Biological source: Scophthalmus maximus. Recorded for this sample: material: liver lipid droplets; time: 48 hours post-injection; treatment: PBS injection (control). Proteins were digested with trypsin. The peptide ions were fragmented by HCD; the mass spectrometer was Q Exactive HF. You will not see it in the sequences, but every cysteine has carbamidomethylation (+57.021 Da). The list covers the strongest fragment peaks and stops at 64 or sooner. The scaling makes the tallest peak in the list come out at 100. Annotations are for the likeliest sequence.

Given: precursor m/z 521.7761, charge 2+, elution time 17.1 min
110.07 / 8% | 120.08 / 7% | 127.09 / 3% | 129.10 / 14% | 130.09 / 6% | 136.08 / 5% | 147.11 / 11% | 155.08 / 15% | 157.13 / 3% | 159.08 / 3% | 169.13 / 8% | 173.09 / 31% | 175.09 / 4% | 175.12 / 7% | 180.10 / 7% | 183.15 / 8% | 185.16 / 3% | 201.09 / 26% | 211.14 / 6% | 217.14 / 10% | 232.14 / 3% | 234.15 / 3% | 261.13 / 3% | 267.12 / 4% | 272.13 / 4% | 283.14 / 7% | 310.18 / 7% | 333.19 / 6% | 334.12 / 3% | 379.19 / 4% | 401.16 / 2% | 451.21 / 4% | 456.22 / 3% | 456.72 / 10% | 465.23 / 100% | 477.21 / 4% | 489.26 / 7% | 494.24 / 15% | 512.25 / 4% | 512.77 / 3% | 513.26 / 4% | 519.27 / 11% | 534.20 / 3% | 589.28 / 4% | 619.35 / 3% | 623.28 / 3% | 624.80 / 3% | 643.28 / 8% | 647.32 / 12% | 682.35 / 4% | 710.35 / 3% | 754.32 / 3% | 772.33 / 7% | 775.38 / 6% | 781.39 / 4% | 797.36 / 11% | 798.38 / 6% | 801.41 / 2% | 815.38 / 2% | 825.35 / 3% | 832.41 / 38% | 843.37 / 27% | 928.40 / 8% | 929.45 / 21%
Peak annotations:
175.12	y1+
232.14	y2+
333.19	y3+
519.27	y4+
647.32	y5+
775.38	y6+
832.41	y7+
929.45	y8+
465.23	y8++
211.14	b2+
710.35	b6+
815.38	y7-NH3+
456.22	y8-H2O++
456.72	y8-NH3++
379.19	b4-NH3+
183.15	a2+
512.77	precursor-H2O++
513.26	precursor-NH3++
127.09	int(PG-CO)
155.08	int(PG)
159.08	int(TG)
283.14	int(PGQ)
Best match: LPGQQWTGR
Estimated confidence: 0.99
Alternative assignments: nothing close
Elemental formula: C46H71N15O13; Calculated mass: 1041.5356 Da; Precursor error: +2.0 ppm; Explained intensity: 48%; Bond coverage: 8 of 8; Order taken from the database: none
Further peaks fit a co-eluting peptide: AEAEM(ox)WYK, charge 2, m/z 522.23; its peaks: y1+ 147.11, b2+ 201.09, b3+ 272.13, y2+ 310.18, b4+ 401.16, y5+ 772.33, y6+ 843.37